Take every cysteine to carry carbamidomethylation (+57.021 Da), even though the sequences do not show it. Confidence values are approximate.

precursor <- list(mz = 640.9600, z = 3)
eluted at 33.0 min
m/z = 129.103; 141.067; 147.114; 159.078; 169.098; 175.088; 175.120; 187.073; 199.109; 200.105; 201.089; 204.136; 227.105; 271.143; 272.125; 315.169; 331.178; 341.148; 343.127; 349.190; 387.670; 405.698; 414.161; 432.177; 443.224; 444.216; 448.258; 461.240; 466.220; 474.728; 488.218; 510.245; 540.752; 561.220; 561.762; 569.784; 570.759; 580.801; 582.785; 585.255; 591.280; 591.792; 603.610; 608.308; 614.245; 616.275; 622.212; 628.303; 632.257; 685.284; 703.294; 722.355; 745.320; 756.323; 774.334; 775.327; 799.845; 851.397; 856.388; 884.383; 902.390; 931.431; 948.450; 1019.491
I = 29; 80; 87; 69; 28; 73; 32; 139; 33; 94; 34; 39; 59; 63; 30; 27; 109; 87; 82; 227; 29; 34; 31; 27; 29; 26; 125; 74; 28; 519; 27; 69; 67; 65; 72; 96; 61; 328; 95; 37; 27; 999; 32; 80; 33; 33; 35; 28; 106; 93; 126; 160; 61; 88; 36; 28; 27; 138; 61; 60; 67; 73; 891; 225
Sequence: ADSSAQ[Deamidated]AAAQAPENFQEGK (99%)
Elemental formula: C79H121N23O33; Calculated mass: 1919.8497 Da; Protein match: Transcription initiation factor TFIID subunit 7-like (TAF7L, Q5H9L4); Residues: 67-85; Residues the ladder does not order: A1-D2, S3-A5, Q16-E17
Matched peaks: y1-H2O 129.103; y1 147.114; a2 159.078; internal AP 169.098; b2 187.073; internal PE-CO 199.109; internal AQ 200.105; internal AQ[Deamidated] 201.089; y2 204.136; internal PE 227.105; internal AAQ 271.143; internal AQ[Deamidated]A 272.125; y3-H2O 315.169; internal PEN 341.148; b4-H2O 343.127; b5-H2O 414.161; b5 432.177; y4-H2O 443.224; y4-NH3 444.216; y4 461.240; y8-NH3++ 466.220; y8++ 474.728; internal PENF 488.218; y9++ 510.245; b6 561.220; y5-NH3 591.280; y5 608.308; b7-H2O 614.245; internal PENFQ 616.275; b7 632.257; b8-H2O 685.284; b8 703.294; y6 722.355; internal PENFQE 745.320; b9-H2O 756.323; b9 774.334; y7 851.397; b10-H2O 884.383; b10 902.390; y8-NH3 931.431; y8 948.450; y9 1019.491

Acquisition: Sampled organism(s): Homo sapiens. Note that fragmentation was by HCD.